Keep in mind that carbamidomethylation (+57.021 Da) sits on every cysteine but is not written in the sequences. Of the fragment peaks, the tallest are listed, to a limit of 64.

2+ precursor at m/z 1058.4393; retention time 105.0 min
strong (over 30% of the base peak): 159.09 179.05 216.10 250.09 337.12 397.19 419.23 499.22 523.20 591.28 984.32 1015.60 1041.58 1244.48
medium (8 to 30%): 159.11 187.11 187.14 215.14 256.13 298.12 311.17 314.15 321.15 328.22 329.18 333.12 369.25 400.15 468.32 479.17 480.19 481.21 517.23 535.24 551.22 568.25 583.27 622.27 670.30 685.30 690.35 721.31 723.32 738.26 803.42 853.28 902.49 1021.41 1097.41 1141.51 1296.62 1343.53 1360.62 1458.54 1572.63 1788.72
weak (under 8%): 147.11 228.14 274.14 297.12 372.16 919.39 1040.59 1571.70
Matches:
1. SQLNTNDVFIMDSGDHCY [0.90]
Mods: only the fixed ones
Calculated mass: 2114.8674 Da
Precursor error: -1.6 ppm
Source protein: Gelsolin-like domain-containing protein (NEMVEDRAFT_v1g98719, A7RZ87)
Residues: 305-322
Species: Nematostella vectensis
Peptide ends: one end was not made by the enzyme
Stretches of unproven order: S1-Q2, N4-T5, N6-D7, S13-D15, H16-Y18
Annotation: y3 (479.17) | y6 (738.26) | y7 (853.28) | y8 (984.32) | y9 (1097.41) | y10 (1244.48) | y11 (1343.53) | y13 (1572.63) | b2 (216.10) | b3 (329.18) | b3-H2O (311.17) | b12-H2O (1360.62)

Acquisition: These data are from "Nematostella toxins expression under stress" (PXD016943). The sample was sourced from Nematostella vectensis. Sample conditions: material: whole polyps (3 females pooled); strain: North Carolina population; treatment: control (20 °C, normal conditions). Proteins were proteolysed with trypsin. These are HCD spectra acquired on Q Exactive.